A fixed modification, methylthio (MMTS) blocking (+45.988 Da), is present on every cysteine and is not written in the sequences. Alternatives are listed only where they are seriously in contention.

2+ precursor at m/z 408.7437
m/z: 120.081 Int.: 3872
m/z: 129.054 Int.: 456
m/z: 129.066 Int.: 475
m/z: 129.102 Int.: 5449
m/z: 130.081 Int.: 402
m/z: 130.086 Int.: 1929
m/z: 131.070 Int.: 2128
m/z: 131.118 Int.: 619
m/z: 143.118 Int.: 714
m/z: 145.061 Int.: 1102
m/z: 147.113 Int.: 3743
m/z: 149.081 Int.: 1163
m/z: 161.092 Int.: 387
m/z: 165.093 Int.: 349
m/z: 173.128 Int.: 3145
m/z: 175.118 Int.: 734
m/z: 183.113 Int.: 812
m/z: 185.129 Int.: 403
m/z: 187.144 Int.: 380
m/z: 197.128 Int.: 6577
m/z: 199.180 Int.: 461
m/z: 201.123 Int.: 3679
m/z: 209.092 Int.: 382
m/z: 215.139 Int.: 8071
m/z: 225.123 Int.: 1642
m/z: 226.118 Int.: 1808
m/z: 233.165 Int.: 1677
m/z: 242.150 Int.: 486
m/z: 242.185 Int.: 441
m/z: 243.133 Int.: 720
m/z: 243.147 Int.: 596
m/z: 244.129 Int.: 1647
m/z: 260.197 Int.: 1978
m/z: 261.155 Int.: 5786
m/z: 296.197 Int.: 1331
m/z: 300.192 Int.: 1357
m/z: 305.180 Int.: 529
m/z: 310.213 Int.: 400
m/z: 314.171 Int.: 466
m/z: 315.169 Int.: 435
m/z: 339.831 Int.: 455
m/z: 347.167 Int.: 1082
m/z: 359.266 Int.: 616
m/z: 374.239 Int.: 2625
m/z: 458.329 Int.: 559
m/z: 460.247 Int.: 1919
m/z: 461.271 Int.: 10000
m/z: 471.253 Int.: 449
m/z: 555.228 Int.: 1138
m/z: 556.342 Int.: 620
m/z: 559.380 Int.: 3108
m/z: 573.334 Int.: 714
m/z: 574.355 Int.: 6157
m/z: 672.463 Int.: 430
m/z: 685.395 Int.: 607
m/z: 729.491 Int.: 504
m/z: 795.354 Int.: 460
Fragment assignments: 147.113: y1 +K, 261.155: y2 +N, 374.239: y3 +L, 461.271: y4 +S, 574.355: y5 +L, 243.133: b2 +EL, 129.102: y1-H2O, 130.086: y1-NH3, 243.147: y2-H2O, 244.129: y2-NH3, 225.123: b2-H2O, 215.139: a2, 173.128: internal LS-CO, 183.113: internal LS-H2O, 201.123: internal LS
First choice: ELLSLNK
Match probability: 98%
Alternative assignments: -
Modified residues: none | Share of listed intensity explained: 56% | Bonds covered: 5 of 6 | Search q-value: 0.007 | Measured neutral mass: 815.473 Da | Order not fixed by the main ion series: E1-L2

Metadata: organism=Marchantia polymorpha. The peptides result from digestion with trypsin. The instrument in this experiment was Orbitrap Exploris 480; ions were fragmented by HCD.